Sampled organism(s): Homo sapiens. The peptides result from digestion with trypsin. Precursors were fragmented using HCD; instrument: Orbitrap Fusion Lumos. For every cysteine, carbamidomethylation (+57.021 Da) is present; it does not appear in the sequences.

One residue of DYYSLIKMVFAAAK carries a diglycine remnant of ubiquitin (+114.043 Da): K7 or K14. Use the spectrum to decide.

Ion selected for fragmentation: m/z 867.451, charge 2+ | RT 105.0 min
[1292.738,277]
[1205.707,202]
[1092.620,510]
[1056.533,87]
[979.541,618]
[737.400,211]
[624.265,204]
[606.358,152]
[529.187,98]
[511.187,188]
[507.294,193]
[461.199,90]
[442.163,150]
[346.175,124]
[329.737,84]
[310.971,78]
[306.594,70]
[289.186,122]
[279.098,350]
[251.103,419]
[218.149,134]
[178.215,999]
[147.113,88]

Fits K7, not K14: y5 at 507.294, y6 at 606.358 and y7 at 737.400. The modification sits at K7, so the peptide is DYYSLIK(gg)MVFAAAK.

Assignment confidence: 0.99
Interpreted peaks: 147.11 y1; 218.15 y2; 251.10 a2; 279.10 b2; 289.19 y3; 442.16 b3; 507.29 y5; 511.19 b4-H2O; 529.19 b4; 606.36 y6; 624.27 b5-H2O; 737.40 y7; 979.54 y8; 1092.62 y9; 1205.71 y10; 1292.74 y11